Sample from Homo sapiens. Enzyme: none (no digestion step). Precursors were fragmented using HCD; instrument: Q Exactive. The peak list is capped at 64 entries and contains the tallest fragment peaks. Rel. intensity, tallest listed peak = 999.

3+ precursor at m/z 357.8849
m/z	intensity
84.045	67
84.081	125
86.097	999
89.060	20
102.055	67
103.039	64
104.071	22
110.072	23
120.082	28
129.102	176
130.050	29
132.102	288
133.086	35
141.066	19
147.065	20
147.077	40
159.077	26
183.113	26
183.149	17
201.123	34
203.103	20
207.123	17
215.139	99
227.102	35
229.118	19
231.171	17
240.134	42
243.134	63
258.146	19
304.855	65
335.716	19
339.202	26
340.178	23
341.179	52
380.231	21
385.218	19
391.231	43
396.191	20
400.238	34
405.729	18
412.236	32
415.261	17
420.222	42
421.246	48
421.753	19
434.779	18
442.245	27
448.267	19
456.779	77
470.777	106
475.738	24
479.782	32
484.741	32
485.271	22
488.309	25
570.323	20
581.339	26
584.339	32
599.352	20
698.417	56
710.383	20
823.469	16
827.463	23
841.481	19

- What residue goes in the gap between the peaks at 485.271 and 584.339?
  A gap of 99.068 fits valine (V), residue mass 99.068.

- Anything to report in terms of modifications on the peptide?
  Nope.

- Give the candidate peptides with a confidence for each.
  LEKNVKEVL
Certainty: 99%
Other contenders: nothing close

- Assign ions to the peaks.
  132.102  y1
231.171  y2
488.309  y4
415.261  y7++
479.782  y8++
243.134  b2
485.271  b4
584.339  b5
841.481  b7
421.246  b7++
470.777  b8++
823.469  b7-H2O
412.236  b7-H2O++
215.139  a2
201.123  EV-CO internal
229.118  EV internal
240.134  EK-H2O internal
258.146  EK internal
84.045  immonium E-H2O
84.081  immonium K-NH3
86.097  immonium L/I
102.055  immonium E